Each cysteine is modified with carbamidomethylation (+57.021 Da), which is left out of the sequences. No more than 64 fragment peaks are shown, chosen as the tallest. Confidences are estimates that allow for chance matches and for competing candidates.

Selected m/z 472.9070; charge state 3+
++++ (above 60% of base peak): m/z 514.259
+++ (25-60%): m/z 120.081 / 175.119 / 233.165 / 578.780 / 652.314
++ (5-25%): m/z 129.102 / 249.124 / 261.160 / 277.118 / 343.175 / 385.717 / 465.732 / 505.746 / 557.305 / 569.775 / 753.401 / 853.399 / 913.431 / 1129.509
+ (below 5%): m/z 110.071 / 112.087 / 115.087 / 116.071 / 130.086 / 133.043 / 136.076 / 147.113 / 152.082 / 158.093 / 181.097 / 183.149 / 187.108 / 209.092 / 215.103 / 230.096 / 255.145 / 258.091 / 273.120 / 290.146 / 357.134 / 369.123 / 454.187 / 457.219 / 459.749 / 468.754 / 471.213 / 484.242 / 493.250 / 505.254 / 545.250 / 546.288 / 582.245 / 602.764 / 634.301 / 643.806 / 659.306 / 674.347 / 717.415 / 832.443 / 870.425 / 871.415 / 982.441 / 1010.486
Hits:
- IFEPCGRPAVDR - 0.98
Modifications: only the fixed ones | Molecular formula: C61H97N19O18S | Intensity explained: 82% | Backbone bonds with an ion: 8 of 11 | Protein match: Retinal-specific phospholipid-transporting ATPase ABCA4 (ABCA4, P78363) | Protein positions: 937-948 | Species: Homo sapiens | Order taken from the database: G6-R7, P8-V10
Peak identities: 175.119 -> y1, 290.146 -> y2, 557.305 -> y5, 385.717 -> y7++, 465.732 -> y8++, 514.259 -> y9++, 343.175 -> y9+++, 578.780 -> y10++, 652.314 -> y11++, 261.160 -> b2, 158.093 -> y1-NH3, 273.120 -> y2-NH3, 753.401 -> y7-NH3, 913.431 -> y8-NH3, 457.219 -> y8-NH3++, 505.254 -> y9-H2O++, 569.775 -> y10-H2O++, 643.806 -> y11-NH3++, 1010.486 -> b9-H2O, 505.746 -> b9-H2O++, 233.165 -> a2, 187.108 -> internal VD-CO, 215.103 -> internal VD, 230.096 -> internal PC-CO, 249.124 -> internal FE-CO, 258.091 -> internal PC, 277.118 -> internal FE, 471.213 -> internal PCGR, 112.087 -> immonium R-NH3, 120.081 -> immonium F, 133.043 -> immonium C(cam)

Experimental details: Sample origin: Homo sapiens. Sample conditions: clinical group: histologically normal; time: adult; material: retina; extract: SDS-PAGE gel protein fractionation; method: gel fractionation, LTQ Orbitrap Elite; fraction: 03. For digestion, trypsin was used. The experiment used HCD for fragmentation.